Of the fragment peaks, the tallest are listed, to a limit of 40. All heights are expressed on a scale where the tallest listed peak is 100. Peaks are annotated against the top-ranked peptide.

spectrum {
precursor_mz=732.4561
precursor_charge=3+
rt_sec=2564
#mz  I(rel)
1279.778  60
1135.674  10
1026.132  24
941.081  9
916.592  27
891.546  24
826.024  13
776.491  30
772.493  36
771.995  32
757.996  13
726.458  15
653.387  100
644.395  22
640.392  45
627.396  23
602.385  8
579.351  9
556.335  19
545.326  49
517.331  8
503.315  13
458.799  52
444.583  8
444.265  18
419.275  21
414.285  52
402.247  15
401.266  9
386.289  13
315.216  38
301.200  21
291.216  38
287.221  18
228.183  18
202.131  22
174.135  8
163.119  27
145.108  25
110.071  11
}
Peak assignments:
ion	m/z
imm(H)	110.071
tag ion	145.108
a1+	174.135
b1+	202.131
a2+	287.221
y1+	291.216
b2+	315.216
a3+	386.289
y2-H2O+	401.266
y2-NH3+	402.247
b3+	414.285
y2+	419.275
b6++	458.799
internal MVK(+144.10)	503.315
a4+	517.331
b4+	545.326
y3+	556.335
b9++	579.351
internal VMVK(+144.10)	602.385
internal PGSIK(+144.10)	627.396
y9++	640.392
b5+	644.395
y4+	653.387
precursor-H2O+++	726.458
b11++	771.995
b11++ 13C	772.493
y10++	776.491
y11++	826.024
y12++	891.546
b6+	916.592
y13++	941.081
y9+	1279.778
Peptide call: (+144.10)-GLVMVK(+144.10)PGSIK(+144.10)PHQK(+144.10)
Chance of being right: 0.99
Formula: C89[13C]12H175N25[15N]4O22S | Monoisotopic mass: 2194.3471 Da | Mass error: -0.3 ppm | Cleavages seen: 11 of 14 | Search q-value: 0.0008 | Stretches of unproven order: P7-S9, I10-K11

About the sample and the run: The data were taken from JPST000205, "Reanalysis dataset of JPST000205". Sample species: Homo sapiens. Quantitative proteomics comparing a metastatic clone of the colorectal cancer cell line HCT116 with its non-metastatic parent clone. Samples were iTRAQ 4-plex labelled (metastatic: 116/117. Recorded for this sample: strain: HCT116; material: cells; health: colorectal cancer; itraq mix: metastatic clone (116, 117) vs non-metastatic parent clone (114, 115). Digestion was done with trypsin. Run on LTQ Orbitrap Velos.